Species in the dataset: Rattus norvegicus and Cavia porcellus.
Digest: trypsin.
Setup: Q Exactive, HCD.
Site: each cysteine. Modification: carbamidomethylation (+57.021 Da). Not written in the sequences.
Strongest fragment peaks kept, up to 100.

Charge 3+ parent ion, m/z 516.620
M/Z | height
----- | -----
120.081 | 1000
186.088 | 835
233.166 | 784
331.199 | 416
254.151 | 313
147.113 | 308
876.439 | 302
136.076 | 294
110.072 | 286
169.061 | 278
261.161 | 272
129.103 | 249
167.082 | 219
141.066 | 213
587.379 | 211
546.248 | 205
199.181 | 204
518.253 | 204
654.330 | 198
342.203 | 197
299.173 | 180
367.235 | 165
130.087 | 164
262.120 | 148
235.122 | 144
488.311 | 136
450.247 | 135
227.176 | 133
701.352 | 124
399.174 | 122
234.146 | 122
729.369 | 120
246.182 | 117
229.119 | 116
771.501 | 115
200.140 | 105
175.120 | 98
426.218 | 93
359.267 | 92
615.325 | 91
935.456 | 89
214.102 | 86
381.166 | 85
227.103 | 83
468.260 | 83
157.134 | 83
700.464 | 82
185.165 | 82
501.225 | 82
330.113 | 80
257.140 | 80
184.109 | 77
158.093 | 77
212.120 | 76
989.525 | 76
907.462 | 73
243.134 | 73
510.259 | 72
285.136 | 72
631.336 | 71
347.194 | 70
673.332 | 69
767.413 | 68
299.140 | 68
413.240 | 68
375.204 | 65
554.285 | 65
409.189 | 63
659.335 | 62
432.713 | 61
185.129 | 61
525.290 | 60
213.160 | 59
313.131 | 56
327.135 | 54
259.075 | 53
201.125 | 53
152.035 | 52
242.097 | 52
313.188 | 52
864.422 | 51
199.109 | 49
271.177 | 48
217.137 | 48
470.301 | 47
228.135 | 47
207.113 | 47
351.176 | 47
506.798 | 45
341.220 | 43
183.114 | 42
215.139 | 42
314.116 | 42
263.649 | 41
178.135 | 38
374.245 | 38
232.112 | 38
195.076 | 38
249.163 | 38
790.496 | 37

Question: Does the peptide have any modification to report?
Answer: No, none.

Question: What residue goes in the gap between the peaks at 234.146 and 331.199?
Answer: The distance between the peaks is 97.053, which fits the residue mass of proline (P), 97.053.

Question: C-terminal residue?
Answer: It is lysine (K).

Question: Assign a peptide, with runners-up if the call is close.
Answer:
1) ANLLFIFNFHPSK 99%

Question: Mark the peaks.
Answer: 120.081: F immonium | 186.088: b2 | 331.199: y3 | 147.113: y1 | 876.439: y7 | 110.072: H immonium | 169.061: b2-NH3 | 129.103: y1-H2O | 546.248: int(FNFH) | 299.173: b3 | 130.087: y1-NH3 | 450.247: y4-H2O | 234.146: y2 | 729.369: y6 | 615.325: y5 | 468.260: y4 | 158.093: a2 | 989.525: y8 | 375.204: int(IFN) | 409.189: int(FNF) | 313.188: y3-H2O | 271.177: a3 | 341.220: int(NLL) | 374.245: int(LLF)
Another precursor seems to contribute: RHPYFYAPELLYYAEK (4+, m/z 515.77): 347.194: y3 | 510.259: y4 | 554.285: b4 | 701.352: b5 | 864.422: b6 | 935.456: b7